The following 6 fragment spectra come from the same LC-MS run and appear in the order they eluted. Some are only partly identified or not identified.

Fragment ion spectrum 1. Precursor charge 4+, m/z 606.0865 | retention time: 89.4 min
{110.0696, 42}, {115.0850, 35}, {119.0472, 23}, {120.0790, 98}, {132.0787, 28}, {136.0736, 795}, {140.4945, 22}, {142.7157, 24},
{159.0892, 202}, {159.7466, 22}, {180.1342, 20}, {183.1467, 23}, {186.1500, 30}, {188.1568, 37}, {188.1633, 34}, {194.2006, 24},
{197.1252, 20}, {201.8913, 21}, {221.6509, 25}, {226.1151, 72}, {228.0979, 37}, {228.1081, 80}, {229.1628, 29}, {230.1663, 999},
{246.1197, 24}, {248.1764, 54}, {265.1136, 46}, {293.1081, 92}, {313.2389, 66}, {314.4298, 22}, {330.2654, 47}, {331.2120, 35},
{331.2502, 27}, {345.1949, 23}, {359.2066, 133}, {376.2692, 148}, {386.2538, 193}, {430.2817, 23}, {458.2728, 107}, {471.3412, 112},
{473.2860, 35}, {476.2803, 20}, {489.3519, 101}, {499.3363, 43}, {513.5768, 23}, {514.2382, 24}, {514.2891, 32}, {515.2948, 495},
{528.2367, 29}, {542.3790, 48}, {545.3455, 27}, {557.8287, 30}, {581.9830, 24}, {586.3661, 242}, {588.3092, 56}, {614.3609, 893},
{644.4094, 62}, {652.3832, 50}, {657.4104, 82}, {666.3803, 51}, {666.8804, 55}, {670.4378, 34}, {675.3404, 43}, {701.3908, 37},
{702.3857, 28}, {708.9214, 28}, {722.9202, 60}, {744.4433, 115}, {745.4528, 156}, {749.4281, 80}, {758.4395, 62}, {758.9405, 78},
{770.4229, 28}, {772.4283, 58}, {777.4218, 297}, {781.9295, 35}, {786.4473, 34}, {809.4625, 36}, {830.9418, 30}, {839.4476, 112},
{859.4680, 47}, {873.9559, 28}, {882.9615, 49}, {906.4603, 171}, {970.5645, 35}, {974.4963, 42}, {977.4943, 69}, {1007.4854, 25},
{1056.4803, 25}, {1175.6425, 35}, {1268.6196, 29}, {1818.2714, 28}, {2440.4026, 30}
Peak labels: 376.2692 [y1] | 489.3519 [y2] | 744.4433 [y4] | 859.4680 [y5] | 974.4963 [y6] | 666.3803 [y7²⁺] | 722.9202 [y8²⁺] | 758.4395 [y9²⁺] | 359.2066 [b1] | 458.2728 [b2] | 515.2948 [b3] | 614.3609 [b4] | 777.4218 [b5] | 906.4603 [b6] | 977.4943 [b7] | 781.9295 [b10²⁺] | 839.4476 [b11²⁺] | 873.9559 [b12²⁺] | 471.3412 [y2-H2O] | 749.4281 [y9-H2O²⁺] | 331.2120 [a1] | 430.2817 [a2] | 586.3661 [a4] | 265.1136 [int. YE-CO] | 293.1081 [int. YE] | 473.2860 [int. K(tmt)D] | 542.3790 [int. ALK(tmt)] | 588.3092 [int. K(tmt)DD] | 701.3908 [int. LK(tmt)DD] | 136.0736 [immonium Y] | 159.0892 [immonium W] | 230.1663 [tag ion] | 666.8804 [y7²⁺+i] | 758.9405 [y9²⁺+i]
Suggested sequence: (tmt)-EVGVYEALK(tmt)DDS(-h2o)WLK(tmt)
Chance of being right: 70%
Neutral mass: 2420.317 Da

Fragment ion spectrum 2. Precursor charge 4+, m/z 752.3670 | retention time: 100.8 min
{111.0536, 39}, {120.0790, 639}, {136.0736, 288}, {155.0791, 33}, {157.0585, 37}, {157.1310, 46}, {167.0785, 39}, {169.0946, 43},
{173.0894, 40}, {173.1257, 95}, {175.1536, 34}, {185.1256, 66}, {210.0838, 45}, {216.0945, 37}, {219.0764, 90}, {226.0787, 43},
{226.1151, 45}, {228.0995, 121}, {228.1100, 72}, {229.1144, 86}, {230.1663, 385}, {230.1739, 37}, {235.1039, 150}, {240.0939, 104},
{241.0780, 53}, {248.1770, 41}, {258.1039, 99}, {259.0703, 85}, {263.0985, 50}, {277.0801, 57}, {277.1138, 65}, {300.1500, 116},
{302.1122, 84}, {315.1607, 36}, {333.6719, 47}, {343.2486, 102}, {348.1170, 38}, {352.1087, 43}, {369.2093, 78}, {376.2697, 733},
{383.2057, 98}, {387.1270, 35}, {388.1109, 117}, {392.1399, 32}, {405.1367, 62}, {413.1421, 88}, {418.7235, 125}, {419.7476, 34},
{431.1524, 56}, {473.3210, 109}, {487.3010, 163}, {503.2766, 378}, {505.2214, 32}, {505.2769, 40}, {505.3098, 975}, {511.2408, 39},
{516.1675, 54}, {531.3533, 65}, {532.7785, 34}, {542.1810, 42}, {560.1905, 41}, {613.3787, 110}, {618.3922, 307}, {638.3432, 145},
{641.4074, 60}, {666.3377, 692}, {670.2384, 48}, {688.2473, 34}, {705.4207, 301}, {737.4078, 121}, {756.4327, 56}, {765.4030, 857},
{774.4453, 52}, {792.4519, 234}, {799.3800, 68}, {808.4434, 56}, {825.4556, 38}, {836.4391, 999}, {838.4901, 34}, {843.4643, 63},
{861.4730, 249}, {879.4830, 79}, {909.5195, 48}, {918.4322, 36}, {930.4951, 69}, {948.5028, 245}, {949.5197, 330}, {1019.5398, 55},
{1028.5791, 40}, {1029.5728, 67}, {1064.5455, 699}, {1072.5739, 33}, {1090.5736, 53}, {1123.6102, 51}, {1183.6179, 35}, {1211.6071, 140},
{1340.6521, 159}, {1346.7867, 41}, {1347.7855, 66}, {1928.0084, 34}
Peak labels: 376.2697 [y1] | 505.3098 [y2] | 618.3922 [y3] | 705.4207 [y4] | 792.4519 [y5] | 861.4730 [y6] | 948.5028 [y7] | 1019.5398 [y8] | 1090.5736 [y9] | 343.2486 [b1] | 503.2766 [b2] | 666.3377 [b3] | 765.4030 [b4] | 836.4391 [b5] | 949.5197 [b6] | 1064.5455 [b7] | 1211.6071 [b8] | 1340.6521 [b9] | 487.3010 [y2-H2O] | 774.4453 [y5-H2O] | 843.4643 [y6-H2O] | 930.4951 [y7-H2O] | 1072.5739 [y9-H2O] | 638.3432 [a3] | 737.4078 [a4] | 808.4434 [a5] | 1183.6179 [a8] | 155.0791 [int. AT-H2O] | 157.0585 [int. SS(-h2o)] | 157.1310 [int. AL-CO] | 173.0894 [int. AT] | 185.1256 [int. AL] | 219.0764 [int. M(ox)A] | 229.1144 [int. LD] | 235.1039 [int. DF-CO] | 240.0939 [int. EQ-H2O] | 258.1039 [int. EQ] | 259.0703 [int. EM(ox)-H2O] | 263.0985 [int. DF] | 277.0801 [int. EM(ox)] | 277.1138 [int. FE] | 300.1500 [int. ALD] | 315.1607 [int. ATAA] | 348.1170 [int. EM(ox)A] | 387.1270 [int. QEM(ox)-H2O] | 392.1399 [int. DFE] | 405.1367 [int. QEM(ox)] | 505.2214 [int. LDFE] | 120.0790 [immonium F] | 136.0736 [immonium Y] | 230.1663 [tag ion]
Suggested sequence: (tmt)-LC(cam)YVALDFEQEM(ox)ATAASS(-h2o)SSLEK(tmt)
Chance of being right: 55%
Lower-ranked matches: (tmt)-LC(cam)YVALDFEQEM(ox)ATAASSS(-h2o)SLEK(tmt) 20%; (tmt)-LC(cam)YVALDFEQEM(ox)ATAAS(-h2o)SSSLEK(tmt) 15%
Same sequence; the site is what is uncertain.
Neutral mass: 3005.439 Da

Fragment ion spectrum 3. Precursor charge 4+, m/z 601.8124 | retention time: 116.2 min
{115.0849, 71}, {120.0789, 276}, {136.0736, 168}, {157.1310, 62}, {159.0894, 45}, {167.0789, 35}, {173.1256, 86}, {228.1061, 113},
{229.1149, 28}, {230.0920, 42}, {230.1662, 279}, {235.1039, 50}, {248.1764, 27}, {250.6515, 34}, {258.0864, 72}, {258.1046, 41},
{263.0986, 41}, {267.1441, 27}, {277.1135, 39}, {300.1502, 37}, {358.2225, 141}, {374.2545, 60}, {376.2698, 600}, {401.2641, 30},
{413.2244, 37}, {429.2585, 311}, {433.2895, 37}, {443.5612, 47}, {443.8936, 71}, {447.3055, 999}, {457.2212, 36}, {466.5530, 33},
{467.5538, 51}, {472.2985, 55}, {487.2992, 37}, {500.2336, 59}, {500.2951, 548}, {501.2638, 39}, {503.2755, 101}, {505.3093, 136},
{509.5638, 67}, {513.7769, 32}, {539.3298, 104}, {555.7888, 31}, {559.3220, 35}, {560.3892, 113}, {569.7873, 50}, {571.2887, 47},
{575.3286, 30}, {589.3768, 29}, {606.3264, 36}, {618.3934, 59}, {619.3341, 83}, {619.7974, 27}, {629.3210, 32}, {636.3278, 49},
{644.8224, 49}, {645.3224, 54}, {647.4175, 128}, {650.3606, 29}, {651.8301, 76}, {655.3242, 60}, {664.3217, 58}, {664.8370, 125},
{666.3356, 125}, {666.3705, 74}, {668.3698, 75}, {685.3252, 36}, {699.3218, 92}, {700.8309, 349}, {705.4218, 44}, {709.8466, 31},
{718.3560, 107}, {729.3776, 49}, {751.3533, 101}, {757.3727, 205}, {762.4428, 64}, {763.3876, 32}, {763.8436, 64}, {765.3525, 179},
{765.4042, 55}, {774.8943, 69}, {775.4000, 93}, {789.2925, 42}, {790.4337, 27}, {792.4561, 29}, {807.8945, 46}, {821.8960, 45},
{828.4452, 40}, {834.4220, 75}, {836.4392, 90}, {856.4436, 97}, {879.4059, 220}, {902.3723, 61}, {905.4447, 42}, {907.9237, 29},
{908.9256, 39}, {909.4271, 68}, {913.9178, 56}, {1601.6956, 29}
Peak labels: 376.2698 [y1] | 447.3055 [y2] | 560.3892 [y3] | 647.4175 [y4] | 762.4428 [y5] | 513.7769 [y7²⁺] | 571.2887 [y8²⁺] | 644.8224 [y9²⁺] | 718.3560 [y10²⁺] | 774.8943 [y11²⁺] | 358.2225 [b1] | 429.2585 [b2] | 500.2951 [b3] | 757.3727 [b5] | 856.4436 [b6] | 709.8466 [y10-NH3²⁺] | 401.2641 [a2] | 472.2985 [a3] | 729.3776 [a5] | 828.4452 [a6] | 229.1149 [int. LD] | 230.0920 [int. PC(cam)-CO] | 235.1039 [int. FD-CO] | 258.0864 [int. PC(cam)] | 263.0986 [int. FD] | 120.0789 [immonium F] | 230.1662 [tag ion] | 645.3224 [y9²⁺+i] | 775.4000 [y11²⁺+i]
Suggested sequence: (tmt)-QAAPC(cam)VLFFDELDSIAK(tmt) + a sodium ion in place of a proton (+21.982 Da) (site open)
Chance of being right: 90%
Neutral mass: 2403.220 Da

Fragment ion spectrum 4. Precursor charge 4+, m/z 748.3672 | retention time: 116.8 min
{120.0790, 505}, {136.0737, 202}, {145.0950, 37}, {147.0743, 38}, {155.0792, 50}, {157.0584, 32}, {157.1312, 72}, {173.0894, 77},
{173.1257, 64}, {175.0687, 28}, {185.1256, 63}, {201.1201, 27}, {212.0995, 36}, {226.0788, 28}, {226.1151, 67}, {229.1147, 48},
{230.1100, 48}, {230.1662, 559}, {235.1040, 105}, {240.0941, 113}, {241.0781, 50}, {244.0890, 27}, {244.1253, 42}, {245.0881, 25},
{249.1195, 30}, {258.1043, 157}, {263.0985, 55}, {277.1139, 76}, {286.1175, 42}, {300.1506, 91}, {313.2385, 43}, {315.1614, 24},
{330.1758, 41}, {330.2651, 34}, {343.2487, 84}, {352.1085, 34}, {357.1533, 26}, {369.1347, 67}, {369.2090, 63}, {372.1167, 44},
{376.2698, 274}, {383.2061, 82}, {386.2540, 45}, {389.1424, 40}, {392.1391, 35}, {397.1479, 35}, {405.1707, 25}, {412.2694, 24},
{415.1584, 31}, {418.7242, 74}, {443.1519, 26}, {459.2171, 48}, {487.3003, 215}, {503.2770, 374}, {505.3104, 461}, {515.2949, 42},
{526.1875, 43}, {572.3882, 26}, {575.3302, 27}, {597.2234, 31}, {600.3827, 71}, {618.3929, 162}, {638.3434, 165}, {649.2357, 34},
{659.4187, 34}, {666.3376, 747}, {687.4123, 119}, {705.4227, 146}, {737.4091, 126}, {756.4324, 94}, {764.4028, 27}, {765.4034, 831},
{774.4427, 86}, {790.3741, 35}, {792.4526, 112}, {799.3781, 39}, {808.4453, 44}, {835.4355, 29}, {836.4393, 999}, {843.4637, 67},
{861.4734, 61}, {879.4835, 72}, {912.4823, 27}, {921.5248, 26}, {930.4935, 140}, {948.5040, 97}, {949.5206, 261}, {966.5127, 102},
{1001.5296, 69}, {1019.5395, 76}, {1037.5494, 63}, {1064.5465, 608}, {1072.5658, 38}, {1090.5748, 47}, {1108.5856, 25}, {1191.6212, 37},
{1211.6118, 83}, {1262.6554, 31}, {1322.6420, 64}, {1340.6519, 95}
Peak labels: no assignments
Suggested sequence: not identified
Neutral mass: 2989.440 Da

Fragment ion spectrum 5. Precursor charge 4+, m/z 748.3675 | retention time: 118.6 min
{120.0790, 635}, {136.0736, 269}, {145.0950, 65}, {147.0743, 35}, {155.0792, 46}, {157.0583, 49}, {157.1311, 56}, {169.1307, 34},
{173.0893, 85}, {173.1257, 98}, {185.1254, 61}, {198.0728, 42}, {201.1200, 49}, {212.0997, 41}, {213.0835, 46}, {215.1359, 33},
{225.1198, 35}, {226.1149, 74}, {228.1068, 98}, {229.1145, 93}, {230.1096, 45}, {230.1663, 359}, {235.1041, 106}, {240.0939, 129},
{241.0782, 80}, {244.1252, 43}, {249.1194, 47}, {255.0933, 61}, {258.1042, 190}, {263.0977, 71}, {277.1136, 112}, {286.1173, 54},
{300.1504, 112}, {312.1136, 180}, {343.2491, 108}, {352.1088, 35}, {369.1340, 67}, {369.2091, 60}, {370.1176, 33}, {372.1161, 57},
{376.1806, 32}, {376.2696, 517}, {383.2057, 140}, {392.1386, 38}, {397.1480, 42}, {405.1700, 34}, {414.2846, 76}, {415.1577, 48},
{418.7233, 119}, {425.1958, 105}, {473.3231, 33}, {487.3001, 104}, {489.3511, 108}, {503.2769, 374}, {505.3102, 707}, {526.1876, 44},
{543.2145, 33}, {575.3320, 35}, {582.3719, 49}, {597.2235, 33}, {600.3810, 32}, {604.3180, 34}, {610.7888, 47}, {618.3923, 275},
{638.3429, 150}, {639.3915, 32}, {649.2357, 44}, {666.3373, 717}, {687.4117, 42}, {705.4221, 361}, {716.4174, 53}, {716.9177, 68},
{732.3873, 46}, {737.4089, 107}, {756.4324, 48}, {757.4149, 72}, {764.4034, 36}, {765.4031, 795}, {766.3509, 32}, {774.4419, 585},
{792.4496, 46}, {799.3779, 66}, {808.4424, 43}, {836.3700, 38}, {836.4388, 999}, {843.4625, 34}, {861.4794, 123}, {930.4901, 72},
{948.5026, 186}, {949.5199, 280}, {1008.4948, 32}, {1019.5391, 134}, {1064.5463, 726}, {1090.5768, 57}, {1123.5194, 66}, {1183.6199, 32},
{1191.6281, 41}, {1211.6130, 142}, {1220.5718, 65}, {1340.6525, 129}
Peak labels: 376.2696 [y1] | 505.3102 [y2] | 618.3923 [y3] | 705.4221 [y4] | 774.4419 [y5] | 861.4794 [y6] | 948.5026 [y7] | 1019.5391 [y8] | 1090.5768 [y9] | 1191.6281 [y10] | 343.2491 [b1] | 503.2769 [b2] | 666.3373 [b3] | 765.4031 [b4] | 836.4388 [b5] | 949.5199 [b6] | 1064.5463 [b7] | 1211.6130 [b8] | 1340.6525 [b9] | 487.3001 [y2-H2O] | 600.3810 [y3-H2O] | 687.4117 [y4-H2O] | 756.4324 [y5-H2O] | 757.4149 [y5-NH3] | 843.4625 [y6-H2O] | 930.4901 [y7-H2O] | 638.3429 [a3] | 737.4089 [a4] | 808.4424 [a5] | 1183.6199 [a8] | 145.0950 [int. AT-CO] | 155.0792 [int. AT-H2O] | 157.0583 [int. SS(-h2o)] | 157.1311 [int. AL-CO] | 173.0893 [int. AT] | 173.1257 [int. SL-CO] | 185.1254 [int. AL] | 201.1200 [int. SL] | 212.0997 [int. AAS-H2O] | 226.1149 [int. ATA-H2O] | 229.1145 [int. LD] | 230.1096 [int. AAS] | 235.1041 [int. DF-CO] | 240.0939 [int. EQ-H2O] | 244.1252 [int. ATA] | 249.1194 [int. FE-CO] | 258.1042 [int. EQ] | 263.0977 [int. DF] | 277.1136 [int. FE] | 300.1504 [int. ALD] | 376.1806 [int. LDF] | 392.1386 [int. DFE] | 405.1700 [int. FEQ] | 120.0790 [immonium F] | 136.0736 [immonium Y] | 230.1663 [tag ion]
Suggested sequence: (tmt)-LC(cam)YVALDFEQEMATAASSS(-h2o)SLEK(tmt)
Chance of being right: 80%
Lower-ranked matches: (tmt)-LC(cam)YVALDFEQEMATAASSSS(-h2o)LEK(tmt) 10%
Same sequence; the site is what is uncertain.
Neutral mass: 2989.441 Da

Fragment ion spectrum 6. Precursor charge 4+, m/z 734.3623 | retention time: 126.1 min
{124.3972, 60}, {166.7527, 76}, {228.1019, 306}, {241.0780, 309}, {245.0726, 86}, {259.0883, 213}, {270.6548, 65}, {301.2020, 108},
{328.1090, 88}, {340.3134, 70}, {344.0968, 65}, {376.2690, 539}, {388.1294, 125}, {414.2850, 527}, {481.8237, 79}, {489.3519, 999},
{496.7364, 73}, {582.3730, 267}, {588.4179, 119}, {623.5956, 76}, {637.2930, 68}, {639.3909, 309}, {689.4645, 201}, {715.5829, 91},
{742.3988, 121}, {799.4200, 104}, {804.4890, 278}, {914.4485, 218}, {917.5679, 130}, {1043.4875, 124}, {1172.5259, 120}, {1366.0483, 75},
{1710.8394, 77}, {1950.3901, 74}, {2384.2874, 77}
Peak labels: 376.2690 [y1] | 489.3519 [y2] | 588.4179 [y3] | 689.4645 [y4] | 804.4890 [y5] | 917.5679 [y6] | 301.2020 [b1] | 414.2850 [b2] | 582.3730 [b4] | 639.3909 [b5] | 742.3988 [b6] | 799.4200 [b7] | 914.4485 [b8] | 1043.4875 [b9] | 1172.5259 [b10] | 241.0780 [int. EE-H2O] | 245.0726 [int. DE] | 259.0883 [int. EE] | 388.1294 [int. EEE]
Suggested sequence: (tmt)-AIPAGCGDEEEEEEESILDTVLK(tmt)
Chance of being right: 99%
Neutral mass: 2933.420 Da

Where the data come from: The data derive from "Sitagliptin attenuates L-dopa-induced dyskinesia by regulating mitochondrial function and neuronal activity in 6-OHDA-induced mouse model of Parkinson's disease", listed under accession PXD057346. This sample is of Mus musculus origin. Striatal proteins digested on S-Trap with trypsin/LysC, TMT 11-plex labelled, pooled, high-pH reversed-phase fractionated into 24 fractions; nanoLC on C18 with Orbitrap Exploris 240 plus FAIMS Pro (CV -45/-60), HCD MS/MS. Sample details: run type: fraction series; material: striatum; mixed conditions: vehicle + L-dopa and sitagliptin + L-dopa; fraction: fraction 03. Digestion was done with trypsin. How were the spectra acquired? On Orbitrap Exploris 240, using HCD.